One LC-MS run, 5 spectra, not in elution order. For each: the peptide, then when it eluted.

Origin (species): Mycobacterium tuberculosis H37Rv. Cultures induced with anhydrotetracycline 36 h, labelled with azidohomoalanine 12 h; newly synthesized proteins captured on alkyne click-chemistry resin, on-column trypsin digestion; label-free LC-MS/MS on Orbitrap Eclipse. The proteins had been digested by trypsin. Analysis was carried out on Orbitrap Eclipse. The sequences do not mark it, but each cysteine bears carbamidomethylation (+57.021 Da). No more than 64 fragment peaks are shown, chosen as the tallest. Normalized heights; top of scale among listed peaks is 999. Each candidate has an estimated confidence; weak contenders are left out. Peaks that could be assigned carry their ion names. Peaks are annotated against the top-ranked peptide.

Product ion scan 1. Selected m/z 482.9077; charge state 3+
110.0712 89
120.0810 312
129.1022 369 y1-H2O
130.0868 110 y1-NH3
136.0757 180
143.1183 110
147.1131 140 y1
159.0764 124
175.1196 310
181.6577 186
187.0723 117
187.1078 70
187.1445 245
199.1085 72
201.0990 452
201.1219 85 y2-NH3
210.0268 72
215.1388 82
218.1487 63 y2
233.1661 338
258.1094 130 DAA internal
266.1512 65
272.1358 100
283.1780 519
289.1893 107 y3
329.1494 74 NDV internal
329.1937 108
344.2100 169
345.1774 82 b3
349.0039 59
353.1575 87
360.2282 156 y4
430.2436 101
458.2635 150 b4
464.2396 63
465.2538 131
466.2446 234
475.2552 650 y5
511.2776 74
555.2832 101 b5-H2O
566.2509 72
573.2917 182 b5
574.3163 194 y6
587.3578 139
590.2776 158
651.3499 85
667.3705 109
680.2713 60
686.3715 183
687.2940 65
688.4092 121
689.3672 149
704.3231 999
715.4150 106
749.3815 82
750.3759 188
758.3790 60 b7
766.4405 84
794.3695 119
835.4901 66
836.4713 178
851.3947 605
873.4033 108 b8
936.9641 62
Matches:
1. KTDLN(+0.98)ANDVDAAAK (95%)
2. KTDLNAN(+0.98)DVDAAAK (5%)
Localization is not certain.
Elution time: 42.2 minutes

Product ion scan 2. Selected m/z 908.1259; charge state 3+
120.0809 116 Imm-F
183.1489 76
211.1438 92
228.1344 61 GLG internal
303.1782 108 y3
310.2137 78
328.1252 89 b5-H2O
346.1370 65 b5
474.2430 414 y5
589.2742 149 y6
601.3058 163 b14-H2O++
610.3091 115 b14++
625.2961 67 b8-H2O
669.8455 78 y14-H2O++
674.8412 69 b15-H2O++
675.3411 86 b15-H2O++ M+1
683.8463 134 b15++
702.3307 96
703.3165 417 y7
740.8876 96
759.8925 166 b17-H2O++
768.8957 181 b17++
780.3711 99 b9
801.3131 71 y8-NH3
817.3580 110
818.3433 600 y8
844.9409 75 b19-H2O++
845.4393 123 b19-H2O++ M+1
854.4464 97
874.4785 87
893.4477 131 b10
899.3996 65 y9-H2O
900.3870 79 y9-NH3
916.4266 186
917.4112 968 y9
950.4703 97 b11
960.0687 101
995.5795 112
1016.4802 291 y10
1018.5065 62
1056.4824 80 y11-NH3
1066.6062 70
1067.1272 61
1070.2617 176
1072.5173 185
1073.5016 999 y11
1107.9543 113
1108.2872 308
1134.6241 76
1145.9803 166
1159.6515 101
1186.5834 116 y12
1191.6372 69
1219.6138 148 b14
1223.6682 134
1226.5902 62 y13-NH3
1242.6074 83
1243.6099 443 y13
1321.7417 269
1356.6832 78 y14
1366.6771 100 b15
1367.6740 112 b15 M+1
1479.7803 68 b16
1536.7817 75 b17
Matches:
1. SGGGSPTVHIGPTAFLGLGVVDNN(+0.98)GNGAR (95%)
Elution time: 101.7 minutes

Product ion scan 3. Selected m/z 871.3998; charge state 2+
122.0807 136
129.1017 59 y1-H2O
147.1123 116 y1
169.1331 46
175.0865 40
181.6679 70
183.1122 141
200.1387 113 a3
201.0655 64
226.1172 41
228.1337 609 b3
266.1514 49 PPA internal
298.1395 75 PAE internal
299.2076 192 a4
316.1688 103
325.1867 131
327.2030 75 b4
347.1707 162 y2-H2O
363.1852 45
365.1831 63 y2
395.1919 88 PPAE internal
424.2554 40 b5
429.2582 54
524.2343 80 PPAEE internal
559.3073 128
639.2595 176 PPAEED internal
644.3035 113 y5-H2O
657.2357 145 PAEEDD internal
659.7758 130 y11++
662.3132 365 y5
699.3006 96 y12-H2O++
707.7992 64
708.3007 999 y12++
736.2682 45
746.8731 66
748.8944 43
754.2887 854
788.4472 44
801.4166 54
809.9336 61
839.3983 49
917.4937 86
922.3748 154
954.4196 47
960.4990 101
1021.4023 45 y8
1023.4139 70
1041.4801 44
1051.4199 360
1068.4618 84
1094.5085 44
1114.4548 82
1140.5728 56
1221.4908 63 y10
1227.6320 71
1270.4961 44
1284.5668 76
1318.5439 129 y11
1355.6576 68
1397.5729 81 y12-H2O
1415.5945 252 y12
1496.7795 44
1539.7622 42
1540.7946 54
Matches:
1. AGVVPPAEEDDPAEW(+31.99)K (90%)
Elution time: 72.2 minutes

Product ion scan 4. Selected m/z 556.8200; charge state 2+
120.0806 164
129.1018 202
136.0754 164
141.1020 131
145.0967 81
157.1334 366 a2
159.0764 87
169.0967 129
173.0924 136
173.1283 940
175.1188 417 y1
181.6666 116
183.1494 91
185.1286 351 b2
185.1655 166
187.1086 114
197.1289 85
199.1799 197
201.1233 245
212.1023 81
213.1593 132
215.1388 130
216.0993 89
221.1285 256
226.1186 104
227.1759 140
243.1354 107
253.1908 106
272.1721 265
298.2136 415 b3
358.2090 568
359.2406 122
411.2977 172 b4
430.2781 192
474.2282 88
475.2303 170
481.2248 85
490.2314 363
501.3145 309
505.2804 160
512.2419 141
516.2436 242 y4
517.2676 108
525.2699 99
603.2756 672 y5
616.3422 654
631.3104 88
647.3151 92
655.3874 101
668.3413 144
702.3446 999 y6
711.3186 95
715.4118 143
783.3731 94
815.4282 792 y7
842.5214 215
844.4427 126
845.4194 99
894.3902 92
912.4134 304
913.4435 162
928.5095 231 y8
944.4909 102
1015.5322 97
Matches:
1. ALILVSPEDR (99%)
Elution time: 72.7 minutes

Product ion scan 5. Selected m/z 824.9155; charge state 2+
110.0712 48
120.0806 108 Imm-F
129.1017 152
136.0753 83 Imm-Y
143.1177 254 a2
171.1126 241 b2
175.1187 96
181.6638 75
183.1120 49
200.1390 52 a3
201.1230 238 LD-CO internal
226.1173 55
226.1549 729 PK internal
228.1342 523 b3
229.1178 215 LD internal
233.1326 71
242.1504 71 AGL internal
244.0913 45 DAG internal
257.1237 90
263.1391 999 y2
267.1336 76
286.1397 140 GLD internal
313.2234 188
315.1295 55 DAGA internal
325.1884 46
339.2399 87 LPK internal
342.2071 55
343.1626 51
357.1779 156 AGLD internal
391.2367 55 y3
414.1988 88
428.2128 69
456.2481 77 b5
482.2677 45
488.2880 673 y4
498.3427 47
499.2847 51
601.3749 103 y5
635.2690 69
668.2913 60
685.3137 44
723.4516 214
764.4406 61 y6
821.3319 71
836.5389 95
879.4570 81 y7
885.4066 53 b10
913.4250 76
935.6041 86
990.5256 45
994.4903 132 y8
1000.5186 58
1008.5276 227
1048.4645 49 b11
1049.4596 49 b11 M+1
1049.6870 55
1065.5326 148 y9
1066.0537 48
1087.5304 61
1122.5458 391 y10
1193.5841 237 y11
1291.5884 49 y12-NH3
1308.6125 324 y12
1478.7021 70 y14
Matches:
1. VAGLDAGADDYLPKPF (99%)
Elution time: 100.3 minutes